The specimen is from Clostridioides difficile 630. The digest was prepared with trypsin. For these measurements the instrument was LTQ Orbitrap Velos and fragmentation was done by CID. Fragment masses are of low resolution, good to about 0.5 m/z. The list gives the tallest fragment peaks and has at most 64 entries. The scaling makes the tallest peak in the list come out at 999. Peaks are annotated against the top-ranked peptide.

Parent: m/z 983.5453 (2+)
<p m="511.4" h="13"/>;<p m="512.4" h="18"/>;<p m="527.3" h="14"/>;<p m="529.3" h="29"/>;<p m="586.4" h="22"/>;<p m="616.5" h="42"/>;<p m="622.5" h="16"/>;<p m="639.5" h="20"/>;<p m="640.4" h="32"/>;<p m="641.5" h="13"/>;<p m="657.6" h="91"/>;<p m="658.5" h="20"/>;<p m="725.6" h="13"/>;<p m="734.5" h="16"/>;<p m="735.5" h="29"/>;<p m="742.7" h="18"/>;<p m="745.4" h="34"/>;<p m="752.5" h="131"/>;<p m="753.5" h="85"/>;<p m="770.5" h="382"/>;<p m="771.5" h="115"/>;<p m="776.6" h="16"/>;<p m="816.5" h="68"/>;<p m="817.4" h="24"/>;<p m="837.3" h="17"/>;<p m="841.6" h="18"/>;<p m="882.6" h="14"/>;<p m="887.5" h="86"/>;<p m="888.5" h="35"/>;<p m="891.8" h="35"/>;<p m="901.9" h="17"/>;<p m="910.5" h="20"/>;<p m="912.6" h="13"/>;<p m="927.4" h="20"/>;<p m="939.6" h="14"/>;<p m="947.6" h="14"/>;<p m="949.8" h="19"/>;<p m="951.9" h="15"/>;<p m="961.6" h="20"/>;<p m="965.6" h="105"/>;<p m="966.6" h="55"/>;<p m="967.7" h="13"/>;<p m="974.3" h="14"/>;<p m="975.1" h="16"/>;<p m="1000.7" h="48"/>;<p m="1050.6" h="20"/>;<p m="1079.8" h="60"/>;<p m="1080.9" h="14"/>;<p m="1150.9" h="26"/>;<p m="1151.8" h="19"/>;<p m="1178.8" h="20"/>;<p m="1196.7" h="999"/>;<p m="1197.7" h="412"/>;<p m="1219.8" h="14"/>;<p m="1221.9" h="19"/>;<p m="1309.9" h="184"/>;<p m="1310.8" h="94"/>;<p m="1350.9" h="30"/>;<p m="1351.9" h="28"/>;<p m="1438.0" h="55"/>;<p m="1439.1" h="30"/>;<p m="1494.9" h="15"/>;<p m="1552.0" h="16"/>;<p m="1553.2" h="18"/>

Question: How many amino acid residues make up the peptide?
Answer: Its length is 19 residues.

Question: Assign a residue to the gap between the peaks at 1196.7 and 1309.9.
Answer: gap=113.2; residue=leucine or isoleucine (L/I); residue mass=113.1

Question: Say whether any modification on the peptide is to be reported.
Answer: Negative.

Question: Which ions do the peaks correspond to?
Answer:
616.5  y6
745.4  y7
816.5  y8
887.5  y9
1000.7  y10
1196.7  y12
1309.9  y13
891.8  y17^2
927.4  y18^2
657.6  b6
770.5  b7
1079.8  b10
1150.9  b11
1350.9  b13
640.4  b6-NH3
752.5  b7-H2O
641.5  b6-NH3 iso1
658.5  b6 iso1
771.5  b7 iso1
817.4  y8 iso1
888.5  y9 iso1
1080.9  b10 iso1
1151.8  b11 iso1
1197.7  y12 iso1
1310.8  y13 iso1
1351.9  b13 iso1

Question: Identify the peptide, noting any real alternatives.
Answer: IATENKIPVIAAESGPVEK
Probability: 0.99
Next best: none found

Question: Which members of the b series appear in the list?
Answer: b6, b7, b10, b11 and b13.

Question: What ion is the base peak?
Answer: Ion: y12. m/z: 1196.7. Corresponds to the last 12 residues (PVIAAESGPVEK), charge 1+.

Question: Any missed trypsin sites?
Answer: Cleavage did not occur after K6; the total is 1.